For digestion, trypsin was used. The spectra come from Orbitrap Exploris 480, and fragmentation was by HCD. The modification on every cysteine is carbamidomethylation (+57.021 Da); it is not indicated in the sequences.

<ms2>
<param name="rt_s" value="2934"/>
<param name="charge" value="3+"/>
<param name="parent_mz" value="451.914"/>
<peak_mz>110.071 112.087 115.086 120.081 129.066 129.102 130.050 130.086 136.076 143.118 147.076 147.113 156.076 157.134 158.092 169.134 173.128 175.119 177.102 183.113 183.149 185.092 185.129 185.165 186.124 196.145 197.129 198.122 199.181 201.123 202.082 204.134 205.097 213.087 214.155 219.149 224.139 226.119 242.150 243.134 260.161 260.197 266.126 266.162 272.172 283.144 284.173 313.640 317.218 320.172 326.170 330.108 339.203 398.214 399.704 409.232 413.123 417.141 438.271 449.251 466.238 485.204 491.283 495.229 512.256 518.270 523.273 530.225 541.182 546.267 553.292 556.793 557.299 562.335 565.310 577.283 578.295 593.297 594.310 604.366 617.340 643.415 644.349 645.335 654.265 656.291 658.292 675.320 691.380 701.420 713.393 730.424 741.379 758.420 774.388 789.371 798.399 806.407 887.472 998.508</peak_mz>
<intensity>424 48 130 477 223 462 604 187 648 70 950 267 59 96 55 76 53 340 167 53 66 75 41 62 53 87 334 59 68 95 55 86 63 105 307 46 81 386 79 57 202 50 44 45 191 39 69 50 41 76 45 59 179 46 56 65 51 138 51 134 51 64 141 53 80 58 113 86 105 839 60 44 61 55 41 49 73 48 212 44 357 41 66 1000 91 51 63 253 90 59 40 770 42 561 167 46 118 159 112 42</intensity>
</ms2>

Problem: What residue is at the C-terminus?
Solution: Residue: lysine (K).

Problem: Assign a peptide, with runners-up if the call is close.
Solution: {"QIPQIVYNNHK": 0.99}

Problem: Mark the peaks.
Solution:
- y1, 147.11
- y2, 284.17
- y3, 398.21
- y4, 512.26
- y5, 675.32
- y6, 774.39
- y7, 887.47
- y9²⁺, 556.79
- b2, 242.15
- b3, 339.20
- y1-H2O, 129.10
- y1-NH3, 130.09
- y2-H2O, 266.16
- y4-NH3, 495.23
- y5-NH3, 658.29
- y8-NH3, 998.51
- b2-H2O, 224.14
- b4-H2O, 449.25
- b5-H2O, 562.34
- a2, 214.16
- int(PQIV), 438.27
- imm. H, 110.07
- imm. Y, 136.08

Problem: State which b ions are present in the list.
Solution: b2 and b3.

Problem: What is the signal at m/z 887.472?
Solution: m/z: 887.472 | Ion: y7 | Description: the last 7 residues (IVYNNHK), charge 1+

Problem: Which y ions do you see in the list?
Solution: y1, y2, y3, y4, y5, y6, y7 and y9.

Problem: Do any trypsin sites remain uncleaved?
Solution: No.